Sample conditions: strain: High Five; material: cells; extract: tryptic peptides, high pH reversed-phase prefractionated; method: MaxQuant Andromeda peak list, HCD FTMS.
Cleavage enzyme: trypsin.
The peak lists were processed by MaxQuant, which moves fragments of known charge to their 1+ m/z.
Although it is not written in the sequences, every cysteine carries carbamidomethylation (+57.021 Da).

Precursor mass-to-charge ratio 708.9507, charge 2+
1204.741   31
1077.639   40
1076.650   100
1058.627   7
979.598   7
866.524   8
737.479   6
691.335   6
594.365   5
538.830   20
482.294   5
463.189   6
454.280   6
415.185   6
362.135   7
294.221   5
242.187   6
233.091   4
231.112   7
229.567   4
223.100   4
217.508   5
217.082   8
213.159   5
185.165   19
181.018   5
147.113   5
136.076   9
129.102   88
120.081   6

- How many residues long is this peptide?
  13 residues long.

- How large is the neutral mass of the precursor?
  Applying (m/z − 1.00728) × 2 yields 1415.887 Da.

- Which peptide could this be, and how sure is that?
  VIKPLEGLLVAHK
ID confidence: 99%

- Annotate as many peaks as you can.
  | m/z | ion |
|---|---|
| 129.102 | y1-H2O |
| 147.113 | y1 |
| 185.165 | a2 |
| 213.159 | b2 |
| 242.187 | internal IK |
| 454.280 | y4 |
| 538.830 | y10 2+ |
| 594.365 | y11-NH3 2+ |
| 737.479 | y7 |
| 866.524 | y8 |
| 979.598 | y9 |
| 1058.627 | y10-H2O |
| 1076.650 | y10 |
| 1204.741 | y11 |

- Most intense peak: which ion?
  m/z 1076.650 is labelled y10, which refers to the last 10 residues (PLEGLLVAHK), charge 1+.

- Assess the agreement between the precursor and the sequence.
  Calculation gives m/z 708.9505, hence an error of +0.3 ppm.

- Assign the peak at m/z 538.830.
  m/z 538.830, ion y10 2+, the last 10 residues (PLEGLLVAHK), charge 2+.

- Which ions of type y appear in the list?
  y1, y4, y7, y8, y9, y10 and y11.